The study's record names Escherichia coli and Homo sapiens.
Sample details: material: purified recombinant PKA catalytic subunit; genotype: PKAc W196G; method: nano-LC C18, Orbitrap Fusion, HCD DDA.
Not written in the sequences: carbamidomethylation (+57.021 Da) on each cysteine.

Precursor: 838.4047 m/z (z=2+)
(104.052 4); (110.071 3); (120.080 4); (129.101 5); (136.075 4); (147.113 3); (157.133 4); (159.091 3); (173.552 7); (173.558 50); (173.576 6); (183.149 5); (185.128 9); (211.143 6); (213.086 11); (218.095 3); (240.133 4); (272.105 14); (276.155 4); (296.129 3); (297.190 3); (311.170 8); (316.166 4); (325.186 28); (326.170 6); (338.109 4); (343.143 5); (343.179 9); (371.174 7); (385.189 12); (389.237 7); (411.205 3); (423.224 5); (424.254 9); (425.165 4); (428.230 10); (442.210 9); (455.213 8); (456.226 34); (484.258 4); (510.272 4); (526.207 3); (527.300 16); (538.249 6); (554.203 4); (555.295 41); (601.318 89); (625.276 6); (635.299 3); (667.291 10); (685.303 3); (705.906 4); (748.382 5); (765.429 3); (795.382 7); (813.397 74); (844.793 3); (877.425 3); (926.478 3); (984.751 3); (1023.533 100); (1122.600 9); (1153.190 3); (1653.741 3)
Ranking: {"ALMS[Phospho]AVPIPDPDLEK": 0.99}
Modified residues: phosphorylation on S4
Monoisotopic mass: 1674.7940 Da
Precursor error: +0.5 ppm
Matched intensity: 66%
Precursor neutral mass: 1674.795 Da
Stretches of unproven order: A1-L2, S4-A5, P9-D10, P11-D12
Fragment assignments:
| m/z | ion |
|---|---|
| 1023.533 | y9 |
| 601.318 | y5 |
| 813.397 | y7 |
| 555.295 | b6-98 |
| 456.226 | b5-98 |
| 385.189 | b4-98 |
| 213.086 | internal PD |
| 667.291 | internal PDPDLE |
| 185.128 | b2 |
| 1122.600 | y10 |
| 455.213 | internal PDLE |
| 389.237 | y3 |
| 795.382 | y7-18 |
| 538.249 | internal PDPDL |
| 211.143 | internal PI |
| 326.170 | internal IPD |
| 129.101 | y1-18 |
| 423.224 | internal PIPD |
| 183.149 | internal PI-28 |
| 104.052 | Imm-M |
| 554.203 | b5 |
| 157.133 | a2 |
| 425.165 | internal PDPD |
| 338.109 | internal S[Phospho]AV |
| 276.155 | y2 |
| 316.166 | b3 |
| 926.478 | y8 |
| 526.207 | a5 |
| 635.299 | internal PIPDPD |
| 765.429 | b8-98 |
| 147.113 | y1 |